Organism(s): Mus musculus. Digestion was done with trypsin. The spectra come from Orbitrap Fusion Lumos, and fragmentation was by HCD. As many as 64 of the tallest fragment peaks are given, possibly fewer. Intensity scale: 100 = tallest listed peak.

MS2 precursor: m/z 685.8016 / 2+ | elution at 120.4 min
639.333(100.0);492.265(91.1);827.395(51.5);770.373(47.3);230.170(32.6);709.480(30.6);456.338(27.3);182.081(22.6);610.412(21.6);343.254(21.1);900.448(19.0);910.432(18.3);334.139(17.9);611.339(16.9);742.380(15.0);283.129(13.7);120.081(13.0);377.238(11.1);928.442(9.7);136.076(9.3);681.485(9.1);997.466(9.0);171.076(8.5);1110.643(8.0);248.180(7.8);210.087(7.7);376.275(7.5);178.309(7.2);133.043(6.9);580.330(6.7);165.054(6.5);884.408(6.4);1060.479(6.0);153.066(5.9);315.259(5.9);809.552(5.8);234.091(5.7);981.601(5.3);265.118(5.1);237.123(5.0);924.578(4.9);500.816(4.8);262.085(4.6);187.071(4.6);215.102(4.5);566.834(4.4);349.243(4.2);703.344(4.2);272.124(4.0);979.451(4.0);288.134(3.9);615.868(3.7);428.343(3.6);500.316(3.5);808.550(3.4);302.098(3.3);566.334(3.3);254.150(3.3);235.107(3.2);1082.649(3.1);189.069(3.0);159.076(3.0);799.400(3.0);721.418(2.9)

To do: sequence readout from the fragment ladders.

Precursor neutral mass is 1369.589 Da (m/z 685.8016, charge state 2+).

b series, N-terminal end first, starting from the mass of a proton (1.007):
b1 377.238: +376.231 = F with the terminal +229.16
b2 492.265: +115.027 = D
b3 639.333: +147.068 = F
b4 770.373: +131.040 = M
b5 827.395: +57.022 = G
b6 928.442: +101.047 = T
Delta mass, final b ion to full peptide (MH+ minus water): 424.14 = a stretch that the mass alone does not identify

These steps get as far as [+229.1629]-FDFMGT<gap 424.14>, leaving the gaps open.

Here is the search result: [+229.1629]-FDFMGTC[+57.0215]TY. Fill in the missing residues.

C[+57.0215]TY weighs 424.142, for the gap of 424.14.
The whole peptide comes to 1369.589 Da, against 1369.589 measured.

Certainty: confident
Assignments:
mz,ion
120.081,immonium F
133.043,immonium C(cam)
136.076,immonium Y
159.076,int. GT
182.081,y1
189.069,int. MG
230.170,cleaved tag
234.091,int. TC[+57.0215]-CO
262.085,int. TC[+57.0215]
265.118,y2-H2O
283.129,y2
349.243,a1
377.238,b1
492.265,b2
611.339,a3
639.333,b3
742.380,a4
770.373,b4
799.400,a5
827.395,b5
900.448,a6
910.432,b6-H2O
928.442,b6